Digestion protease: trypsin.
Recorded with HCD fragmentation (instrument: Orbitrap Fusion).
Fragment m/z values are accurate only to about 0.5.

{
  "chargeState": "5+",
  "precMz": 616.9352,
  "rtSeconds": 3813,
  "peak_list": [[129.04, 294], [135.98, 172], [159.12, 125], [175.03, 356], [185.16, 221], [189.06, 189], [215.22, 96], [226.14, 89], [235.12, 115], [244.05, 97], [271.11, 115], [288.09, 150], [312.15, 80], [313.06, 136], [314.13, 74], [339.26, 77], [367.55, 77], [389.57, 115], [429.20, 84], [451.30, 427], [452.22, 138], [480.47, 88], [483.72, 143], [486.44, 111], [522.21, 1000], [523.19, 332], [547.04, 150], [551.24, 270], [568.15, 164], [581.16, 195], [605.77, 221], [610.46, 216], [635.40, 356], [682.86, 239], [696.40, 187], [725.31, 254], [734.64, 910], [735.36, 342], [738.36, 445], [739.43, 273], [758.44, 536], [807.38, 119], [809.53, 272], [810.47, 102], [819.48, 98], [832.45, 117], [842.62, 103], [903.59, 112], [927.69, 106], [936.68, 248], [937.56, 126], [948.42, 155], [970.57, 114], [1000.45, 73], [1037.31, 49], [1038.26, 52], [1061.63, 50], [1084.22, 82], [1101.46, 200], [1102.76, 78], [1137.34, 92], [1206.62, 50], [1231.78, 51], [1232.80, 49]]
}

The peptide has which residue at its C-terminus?
Arginine, R.

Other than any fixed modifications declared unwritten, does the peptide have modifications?
Modifications to report: none.

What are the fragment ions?
175.03: y1+ +R, 288.09: y2+ +I, 451.30: y3+ +Y, 226.14: y3++, 522.21: y4+ +A, 635.40: y5+ +I, 738.36: y6+ +C, 809.53: y7+ +A, 339.26: b6++, 1231.78: b11+, 568.15: b15+++, 1101.46: b20++, 734.64: b20+++, 312.15: b3-H2O+, 313.06: b3-NH3+, 842.62: b15-H2O++, 271.11: y2-NH3+ or b5++, 758.44: b21+++ or y14++, 135.98: imm(Y), 452.22: y3+ M+1, 523.19: y4+ M+1, 739.43: y6+ M+1, 810.47: y7+ M+1, 1232.80: b11+ M+1

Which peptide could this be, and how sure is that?
SNKPIHTIILNPHVHLVGDDAACIAYIR (prob. 99%)

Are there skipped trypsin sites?
It has none.